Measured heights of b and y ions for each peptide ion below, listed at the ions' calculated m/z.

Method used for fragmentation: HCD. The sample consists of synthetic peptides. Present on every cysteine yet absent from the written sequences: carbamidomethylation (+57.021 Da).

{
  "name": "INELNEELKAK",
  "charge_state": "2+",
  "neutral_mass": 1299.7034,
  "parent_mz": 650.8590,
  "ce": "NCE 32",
  "Mz": [147.113, 218.150, 228.134, 346.245, 357.177, 416.232, 459.329, 470.261, 472.774, 537.295, 542.288, 577.806, 584.304, 588.372, 594.317, 713.346, 717.414, 831.457, 842.389, 944.541, 1073.584, 1083.568, 1154.605, 1187.627],
  "relInt": [0.26, 0.40, 0.97, 0.31, 1.00, 0.02, 0.25, 0.07, 0.07, 0.17, 0.06, 0.03, 0.02, 0.22, 0.62, 0.02, 0.26, 0.93, 0.07, 0.67, 0.66, 0.02, 0.05, 0.36],
  "ion": ["y_1", "y_2", "b_2", "y_3", "b_3", "y_7^2", "y_4", "b_4", "y_8^2", "y_9^2", "b_9^2", "b_10^2", "b_5", "y_5", "y_10^2", "b_6", "y_6", "y_7", "b_7", "y_8", "y_9", "b_9", "b_10", "y_10"]
}

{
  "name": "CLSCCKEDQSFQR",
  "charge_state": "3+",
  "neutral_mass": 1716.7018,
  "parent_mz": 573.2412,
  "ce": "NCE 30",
  "Mz": [175.119, 274.122, 303.178, 361.154, 450.246, 519.254, 537.278, 599.269, 665.337, 679.285, 722.801, 779.343, 780.363, 909.406, 1037.501, 1197.532],
  "relInt": [0.04, 0.12, 0.03, 0.05, 0.06, 0.03, 0.14, 0.12, 0.11, 0.14, 1.00, 0.11, 0.11, 0.11, 0.04, 0.04],
  "ion": ["y_1", "b_2", "y_2", "b_3", "y_3", "y_8^2", "y_4", "y_9^2", "y_5", "y_10^2", "y_11^2", "y_12^2", "y_6", "y_7", "y_8", "y_9"]
}

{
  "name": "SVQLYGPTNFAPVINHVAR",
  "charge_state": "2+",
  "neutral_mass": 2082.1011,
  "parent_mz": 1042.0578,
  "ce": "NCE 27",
  "Mz": [175.119, 187.108, 246.156, 315.166, 345.224, 428.250, 482.283, 591.314, 596.326, 648.335, 709.410, 718.394, 746.905, 828.436, 884.978, 905.532, 949.008, 960.479, 976.569, 1107.547, 1123.637, 1178.584, 1237.680, 1435.781, 1492.802, 1655.865],
  "relInt": [0.16, 0.10, 0.12, 0.99, 0.06, 0.57, 0.10, 0.23, 0.21, 0.16, 0.14, 0.20, 0.39, 0.26, 0.12, 1.00, 0.20, 0.06, 0.56, 0.14, 0.26, 0.08, 0.15, 0.50, 0.99, 0.36],
  "ion": ["y_1", "b_2", "y_2", "b_3", "y_3", "b_4", "y_4", "b_5", "y_5", "b_6", "y_6", "y_13^2", "y_14^2", "y_15^2", "y_16^2", "y_8", "y_17^2", "b_9", "y_9", "b_10", "y_10", "b_11", "y_11", "y_13", "y_14", "y_15"]
}

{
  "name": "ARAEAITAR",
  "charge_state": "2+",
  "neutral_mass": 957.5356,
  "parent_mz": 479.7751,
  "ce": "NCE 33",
  "Mz": [175.119, 228.146, 347.204, 460.288, 499.262, 531.325, 612.346, 660.367, 713.394, 731.405, 784.431],
  "relInt": [0.85, 0.19, 0.16, 0.16, 0.22, 0.40, 0.33, 0.22, 0.28, 1.00, 0.29],
  "ion": ["y_1", "b_2", "y_3", "y_4", "b_5", "y_5", "b_6", "y_6", "b_7", "y_7", "b_8"]
}

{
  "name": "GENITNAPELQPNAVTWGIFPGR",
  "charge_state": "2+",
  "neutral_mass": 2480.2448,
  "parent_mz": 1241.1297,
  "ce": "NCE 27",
  "Mz": [175.119, 187.071, 232.140, 301.114, 329.193, 414.198, 476.262, 515.246, 589.346, 629.289, 646.367, 700.326, 797.379, 832.446, 891.470, 926.421, 926.989, 933.494, 984.010, 1032.562, 1034.534, 1039.505, 1103.600, 1148.098, 1167.564, 1217.643, 1264.617, 1314.695, 1442.754, 1449.697, 1548.765, 1555.838, 1684.881, 1781.933, 1852.970, 1967.013],
  "relInt": [0.04, 0.01, 0.03, 0.16, 0.59, 0.09, 0.49, 0.10, 0.04, 0.05, 0.27, 0.52, 0.02, 0.15, 0.15, 0.02, 0.08, 0.31, 0.02, 0.09, 0.04, 0.10, 0.04, 0.01, 0.23, 0.02, 0.01, 1.00, 0.29, 0.02, 0.03, 0.10, 0.04, 0.72, 0.11, 0.04],
  "ion": ["y_1", "b_2", "y_2", "b_3", "y_3", "b_4", "y_4", "b_5", "y_5", "b_6", "y_6", "b_7", "b_8", "y_7", "y_16^2", "b_9", "y_17^2", "y_8", "y_18^2", "y_9", "y_19^2", "b_10", "y_10", "y_21^2", "b_11", "y_11", "b_12", "y_12", "y_13", "b_14", "b_15", "y_14", "y_15", "y_16", "y_17", "y_18"]
}

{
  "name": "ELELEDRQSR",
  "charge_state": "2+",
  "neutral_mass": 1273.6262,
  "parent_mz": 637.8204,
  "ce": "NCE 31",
  "Mz": [175.119, 243.134, 262.151, 331.172, 372.177, 390.210, 395.694, 452.236, 485.261, 516.757, 546.311, 573.299, 614.303, 661.338, 729.330, 790.380, 885.431, 903.464, 1013.490, 1032.507, 1100.522],
  "relInt": [0.40, 0.47, 0.13, 0.50, 0.37, 0.30, 0.07, 0.90, 0.07, 0.20, 0.77, 1.00, 0.07, 0.13, 0.20, 0.03, 0.10, 0.03, 0.07, 0.03, 0.20],
  "ion": ["y_1", "b_2", "y_2", "y_5^2", "b_3", "y_3", "y_6^2", "y_7^2", "b_4", "y_8^2", "y_4", "y_9^2", "b_5", "y_5", "b_6", "y_6", "b_7", "y_7", "b_8", "y_8", "b_9"]
}

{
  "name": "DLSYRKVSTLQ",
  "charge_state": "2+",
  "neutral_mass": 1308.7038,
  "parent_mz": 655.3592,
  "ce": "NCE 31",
  "Mz": [147.076, 229.118, 260.160, 316.150, 361.208, 431.743, 448.240, 475.259, 497.788, 525.783, 541.304, 582.325, 597.846, 635.315, 675.404, 763.410, 831.505, 862.478, 949.510, 994.568, 1050.558, 1081.600, 1163.642],
  "relInt": [1.00, 0.37, 0.42, 0.12, 0.04, 0.04, 0.12, 0.02, 0.03, 0.06, 0.30, 0.27, 0.50, 0.07, 0.03, 0.15, 0.04, 0.32, 0.14, 0.05, 0.21, 0.16, 0.41],
  "ion": ["y_1", "b_2", "y_2", "b_3", "y_3", "b_7^2", "y_4", "b_8^2", "y_8^2", "b_9^2", "y_9^2", "b_10^2", "y_10^2", "b_5", "y_6", "b_6", "y_7", "b_7", "b_8", "y_8", "b_9", "y_9", "b_10"]
}

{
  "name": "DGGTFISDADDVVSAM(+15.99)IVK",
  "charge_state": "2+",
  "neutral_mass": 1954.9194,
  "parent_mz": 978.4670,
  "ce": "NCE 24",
  "Mz": [147.113, 230.077, 246.181, 331.125, 359.265, 478.193, 506.301, 577.338, 591.277, 664.370, 678.309, 739.874, 763.438, 813.408, 862.507, 977.534, 1092.561, 1163.598, 1193.496, 1278.625, 1292.564, 1365.657, 1478.741, 1625.809],
  "relInt": [0.03, 0.03, 0.02, 0.08, 0.02, 0.21, 0.02, 0.03, 0.25, 0.26, 0.04, 0.04, 0.13, 0.09, 0.03, 0.04, 0.17, 0.14, 0.03, 0.20, 0.03, 1.00, 0.23, 0.05],
  "ion": ["y_1", "b_3", "y_2", "b_4", "y_3", "b_5", "y_4", "y_5", "b_6", "y_6", "b_7", "y_14^2", "y_7", "y_15^2", "y_8", "y_9", "y_10", "y_11", "b_12", "y_12", "b_13", "y_13", "y_14", "y_15"]
}

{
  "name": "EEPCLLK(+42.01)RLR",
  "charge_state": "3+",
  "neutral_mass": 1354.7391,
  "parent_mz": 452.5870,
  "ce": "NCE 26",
  "Mz": [175.119, 259.092, 364.250, 420.793, 500.808, 549.334, 613.856],
  "relInt": [0.01, 0.03, 0.05, 0.07, 0.15, 1.00, 0.01],
  "ion": ["y_1", "b_2", "y_5^2", "y_6^2", "y_7^2", "y_8^2", "y_9^2"]
}

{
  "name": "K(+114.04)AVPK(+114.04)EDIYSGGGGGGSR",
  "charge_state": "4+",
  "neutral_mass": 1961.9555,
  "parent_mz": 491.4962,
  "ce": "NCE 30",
  "Mz": [160.090, 175.119, 188.601, 217.111, 245.622, 262.151, 274.133, 302.644, 314.182, 319.172, 346.160, 376.194, 413.251, 427.691, 433.215, 490.237, 498.759, 547.258, 555.301, 604.280, 636.833, 680.349, 691.312, 708.859, 727.337, 737.370, 765.881, 775.863, 825.398, 854.375, 996.511, 1109.595],
  "relInt": [0.05, 0.04, 0.16, 0.24, 0.19, 0.12, 0.08, 0.03, 0.28, 0.37, 0.05, 0.62, 1.00, 0.02, 0.52, 0.38, 0.06, 0.30, 0.11, 0.38, 0.04, 0.05, 0.30, 0.04, 0.02, 0.03, 0.02, 0.16, 0.01, 0.06, 0.02, 0.01],
  "ion": ["y_3^2", "y_1", "y_4^2", "y_5^2", "y_6^2", "y_2", "y_7^2", "y_8^2", "b_2", "y_3", "y_9^2", "y_4", "b_3", "y_10^2", "y_5", "y_6", "b_7^2", "y_7", "b_8^2", "y_8", "b_9^2", "b_10^2", "y_9", "b_11^2", "y_14^2", "b_12^2", "b_13^2", "y_15^2", "y_16^2", "y_10", "b_7", "b_8"]
}

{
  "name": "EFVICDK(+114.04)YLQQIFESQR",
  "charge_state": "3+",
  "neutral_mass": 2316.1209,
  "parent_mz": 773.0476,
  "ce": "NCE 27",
  "Mz": [175.119, 277.118, 303.178, 376.187, 390.210, 489.271, 518.265, 519.252, 666.321, 769.869, 777.407, 779.405, 834.921, 907.463, 914.936, 971.478, 1021.012, 1035.522, 1148.606, 1282.614, 1311.669],
  "relInt": [0.16, 0.48, 0.06, 0.25, 0.27, 0.09, 0.07, 0.30, 1.00, 0.06, 0.07, 0.66, 0.09, 0.51, 0.39, 0.30, 0.18, 0.38, 0.16, 0.09, 0.12],
  "ion": ["y_1", "b_2", "y_2", "b_3", "y_3", "b_4", "y_8^2", "y_4", "y_5", "b_11^2", "y_11^2", "y_6", "y_12^2", "y_7", "y_13^2", "y_14^2", "y_15^2", "y_8", "y_9", "b_9", "y_10"]
}

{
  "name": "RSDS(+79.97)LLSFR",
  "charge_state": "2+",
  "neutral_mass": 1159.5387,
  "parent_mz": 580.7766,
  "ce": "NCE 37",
  "Mz": [175.119, 244.140, 322.187, 359.167, 409.219, 522.303, 635.388],
  "relInt": [1.00, 0.16, 0.19, 0.21, 0.18, 0.18, 0.15],
  "ion": ["y_1", "b_2", "y_2", "b_3", "y_3", "y_4", "y_5"]
}

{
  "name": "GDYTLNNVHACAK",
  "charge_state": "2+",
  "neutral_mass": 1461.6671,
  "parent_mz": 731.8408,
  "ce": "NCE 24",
  "Mz": [147.113, 218.150, 336.119, 378.181, 437.167, 449.218, 457.219, 513.761, 550.251, 564.285, 586.277, 623.269, 645.817, 664.294, 685.345, 703.330, 778.337, 799.388, 877.405, 913.431, 1014.464, 1026.515, 1085.501, 1127.563, 1245.532, 1290.626, 1316.569],
  "relInt": [0.12, 0.13, 0.17, 0.26, 0.37, 0.44, 0.05, 0.20, 0.12, 0.54, 0.64, 0.02, 0.69, 0.04, 0.21, 0.08, 0.07, 0.36, 0.12, 1.00, 0.24, 0.45, 0.16, 0.21, 0.09, 0.02, 0.11],
  "ion": ["y_1", "y_2", "b_3", "y_3", "b_4", "y_4", "y_8^2", "y_9^2", "b_5", "y_10^2", "y_5", "b_11^2", "y_11^2", "b_6", "y_6", "y_12^2", "b_7", "y_7", "b_8", "y_8", "b_9", "y_9", "b_10", "y_10", "b_11", "y_11", "b_12"]
}

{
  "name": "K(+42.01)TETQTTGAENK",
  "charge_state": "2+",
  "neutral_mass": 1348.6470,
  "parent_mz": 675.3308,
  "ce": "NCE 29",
  "Mz": [147.113, 261.156, 272.160, 390.198, 401.203, 461.235, 502.251, 518.257, 619.305, 630.309, 720.352, 731.357, 848.411, 949.458, 960.463, 1078.501, 1089.506, 1179.549, 1203.549],
  "relInt": [0.13, 0.34, 0.90, 0.16, 0.35, 0.09, 0.19, 0.38, 0.39, 0.12, 0.56, 0.03, 0.34, 1.00, 0.03, 0.82, 0.08, 0.50, 0.03],
  "ion": ["y_1", "y_2", "b_2", "y_3", "b_3", "y_4", "b_4", "y_5", "y_6", "b_5", "y_7", "b_6", "y_8", "y_9", "b_9", "y_10", "b_10", "y_11", "b_11"]
}